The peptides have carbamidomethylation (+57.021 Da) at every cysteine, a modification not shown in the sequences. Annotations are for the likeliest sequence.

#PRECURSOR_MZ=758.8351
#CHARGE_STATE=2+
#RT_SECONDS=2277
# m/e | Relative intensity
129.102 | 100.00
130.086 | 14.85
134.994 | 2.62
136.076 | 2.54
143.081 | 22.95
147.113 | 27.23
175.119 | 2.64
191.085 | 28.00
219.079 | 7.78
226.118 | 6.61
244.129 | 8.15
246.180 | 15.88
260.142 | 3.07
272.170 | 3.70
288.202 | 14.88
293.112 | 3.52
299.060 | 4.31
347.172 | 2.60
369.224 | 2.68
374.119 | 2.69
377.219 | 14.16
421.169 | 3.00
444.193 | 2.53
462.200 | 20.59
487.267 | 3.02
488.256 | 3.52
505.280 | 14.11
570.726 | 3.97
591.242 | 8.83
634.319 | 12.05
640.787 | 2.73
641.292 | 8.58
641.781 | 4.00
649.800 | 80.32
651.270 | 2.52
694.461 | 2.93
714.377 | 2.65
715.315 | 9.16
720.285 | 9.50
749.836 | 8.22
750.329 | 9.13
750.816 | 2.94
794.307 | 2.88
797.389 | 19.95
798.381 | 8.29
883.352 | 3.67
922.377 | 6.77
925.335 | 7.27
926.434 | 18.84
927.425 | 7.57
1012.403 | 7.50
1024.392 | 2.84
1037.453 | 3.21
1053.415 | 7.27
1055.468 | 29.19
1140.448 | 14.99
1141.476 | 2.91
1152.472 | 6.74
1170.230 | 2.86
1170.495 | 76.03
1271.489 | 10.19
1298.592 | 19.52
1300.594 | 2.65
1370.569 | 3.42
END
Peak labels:
y1 +K 147.113
y2 +V 246.180
y3 +M 377.219
y4 +Q 505.280
y5 +E 634.319
y6 +Y 797.389
y7 +E 926.434
y8 +E 1055.468
y9 +D 1170.495
y10 +K 1298.592
y10(2+) 649.800
y11(2+) +M 715.315
b2 +SM 219.079
b3 +K 347.172
b4 +D 462.200
b5 +E 591.242
b6 +E 720.285
b7 +Y 883.352
b8 +E 1012.403
b9 +Q 1140.448
b9(2+) 570.726
b10 +M 1271.489
b11 +V 1370.569
y1-18 129.102
y1-17 130.086
y4-18 487.267
y4-17 488.256
y8-18 1037.453
y9-18 1152.472
y10-18(2+) 640.787
y10-17(2+) 641.292
b4-18 444.193
a2 191.085
parent-18(2+) 749.836
parent-17(2+) 750.329
int KD 244.129
int MK 260.142
int EY 293.112
int DEE 374.119
int YEQ 421.169
immonium Y 136.076
Possible identities: {"SMKDEEYEQMVK": "near certain"}
Modified residues: none
Monoisotopic mass: 1515.6585 Da
Source protein: NF-kappa-B inhibitor alpha (NFKBIA, P25963)
Observed mass: 1515.656 Da

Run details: The sample originates from Homo sapiens. For these spectra the fragmentation method was HCD.